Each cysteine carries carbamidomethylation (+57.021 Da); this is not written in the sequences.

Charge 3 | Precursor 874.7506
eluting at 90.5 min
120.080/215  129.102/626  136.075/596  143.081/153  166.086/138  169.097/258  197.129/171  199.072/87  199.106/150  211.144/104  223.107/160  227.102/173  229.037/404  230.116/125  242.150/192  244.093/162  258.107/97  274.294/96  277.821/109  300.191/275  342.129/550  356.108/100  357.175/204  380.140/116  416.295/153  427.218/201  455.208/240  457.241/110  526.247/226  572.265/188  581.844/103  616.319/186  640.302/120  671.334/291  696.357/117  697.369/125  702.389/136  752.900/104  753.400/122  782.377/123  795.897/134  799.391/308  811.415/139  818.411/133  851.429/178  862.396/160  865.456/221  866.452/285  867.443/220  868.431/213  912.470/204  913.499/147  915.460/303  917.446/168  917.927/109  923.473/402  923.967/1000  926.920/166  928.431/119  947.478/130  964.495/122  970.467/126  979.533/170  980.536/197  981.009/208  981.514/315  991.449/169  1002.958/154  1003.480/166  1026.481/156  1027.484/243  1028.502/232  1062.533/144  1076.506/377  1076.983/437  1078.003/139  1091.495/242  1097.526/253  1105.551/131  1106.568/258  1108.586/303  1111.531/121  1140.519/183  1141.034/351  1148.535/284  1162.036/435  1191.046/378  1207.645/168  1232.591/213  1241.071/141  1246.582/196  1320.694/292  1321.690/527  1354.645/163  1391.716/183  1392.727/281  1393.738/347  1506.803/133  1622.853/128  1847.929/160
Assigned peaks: 300.191 y3 +PAI; 1002.958 y17^2+; 1076.506 y18^2+ +F; 1140.519 y19^2+ +Q; 1191.046 y20^2+ +T; 143.081 b2 +AA; 242.150 b3 +V; 818.411 b8; 1097.526 b19^2+; 1162.036 b20^2+ +E; 526.247 y5-18; 120.080 imm F
Candidates:
* AAVTQFEATDARRAFPCWDEPAI [0.90]
Theoretical neutral mass: 2621.2333 Da
Mass error: -1.3 ppm
Intensity explained: 14%
Bonds covered: 8 of 22
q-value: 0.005
From protein: Puromycin-sensitive aminopeptidase (NPEPPS, P55786)
Organism: Homo sapiens
Measured neutral mass: 2621.230 Da
Order not shown by the fragments: E7-A8, T9-D19, P21-I23

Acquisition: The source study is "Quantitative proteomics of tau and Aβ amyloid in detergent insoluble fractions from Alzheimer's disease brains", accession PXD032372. In terms of species, the sample is from Homo sapiens. Experimental condition: material: frontal cortex; clinical group: Alzheimer's disease. Proteolytic enzyme: Lys-N. The peptide ions were fragmented by HCD; the mass spectrometer was Orbitrap Eclipse.